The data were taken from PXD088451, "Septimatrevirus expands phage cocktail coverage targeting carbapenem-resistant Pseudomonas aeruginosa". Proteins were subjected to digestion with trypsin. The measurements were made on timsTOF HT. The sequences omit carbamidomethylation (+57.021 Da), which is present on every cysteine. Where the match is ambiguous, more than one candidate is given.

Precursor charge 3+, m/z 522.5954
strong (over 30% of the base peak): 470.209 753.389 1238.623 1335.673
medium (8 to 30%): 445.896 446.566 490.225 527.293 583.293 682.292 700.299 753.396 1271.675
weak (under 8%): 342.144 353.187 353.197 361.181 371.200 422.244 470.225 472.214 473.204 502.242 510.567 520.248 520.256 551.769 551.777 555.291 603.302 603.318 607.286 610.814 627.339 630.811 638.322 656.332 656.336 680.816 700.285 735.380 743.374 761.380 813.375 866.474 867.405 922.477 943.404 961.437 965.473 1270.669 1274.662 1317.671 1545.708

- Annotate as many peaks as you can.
  1335.673 y12
753.389 y7
1238.623 y11
470.209 internal-PPM(ox)Q
1271.675 y12-CH4SO
445.896 y12+++
700.299 b6
527.293 y5
583.293 internal-PPM(ox)QL
682.292 b6-H2O
371.200 y3
656.336 y6
1317.671 y12-H2O
638.322 y6-H2O
866.474 y8
520.248 internal-PEGVH
607.286 internal-PEGVHS
813.375 b7
353.197 y3-H2O
610.814 y11-H2O++
735.380 y7-H2O

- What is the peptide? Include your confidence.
  ETPPM(ox)QLPEGVHSK
P(correct): 0.95
Other possibilities: ETPP(ox)MQLPEGVHSK (0.05)
The fragments leave the site open.